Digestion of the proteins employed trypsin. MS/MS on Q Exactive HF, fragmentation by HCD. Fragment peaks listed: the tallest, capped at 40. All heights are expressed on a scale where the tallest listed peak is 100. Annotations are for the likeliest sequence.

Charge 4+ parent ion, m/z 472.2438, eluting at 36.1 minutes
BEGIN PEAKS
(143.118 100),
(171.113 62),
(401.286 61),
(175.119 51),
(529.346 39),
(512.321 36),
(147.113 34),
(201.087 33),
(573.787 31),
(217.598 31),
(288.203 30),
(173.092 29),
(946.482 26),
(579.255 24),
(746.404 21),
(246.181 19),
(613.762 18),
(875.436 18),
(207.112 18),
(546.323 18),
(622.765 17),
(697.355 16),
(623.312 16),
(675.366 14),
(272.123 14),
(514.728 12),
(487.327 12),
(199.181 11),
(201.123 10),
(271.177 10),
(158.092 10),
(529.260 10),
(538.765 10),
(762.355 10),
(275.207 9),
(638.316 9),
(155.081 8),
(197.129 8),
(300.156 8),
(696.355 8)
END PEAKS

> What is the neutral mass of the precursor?
The m/z less the proton mass (1.00728), all multiplied by 4, is 1884.946 Da.

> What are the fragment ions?
y3 at 401.286; y1 at 175.119; y4 at 529.346; y4-NH3 at 512.321; y2 at 288.203; b9^2 at 579.255; b10-H2O^2 at 613.762; b10^2 at 622.765; b8^2 at 514.728; y2-NH3 at 271.177; y1-NH3 at 158.092; b6 at 762.355

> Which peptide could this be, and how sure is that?
NFRTENHEESIQILR 99%

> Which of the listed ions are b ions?
b6, b8, b9 and b10.

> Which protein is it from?
Complement component C9 (C9, Q3MHN2), residues 209 to 223.

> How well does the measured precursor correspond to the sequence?
The mass error is +1.0 ppm, as the calculated m/z is 472.2433.

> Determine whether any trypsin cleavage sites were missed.
Yes: after R3 (1 in all).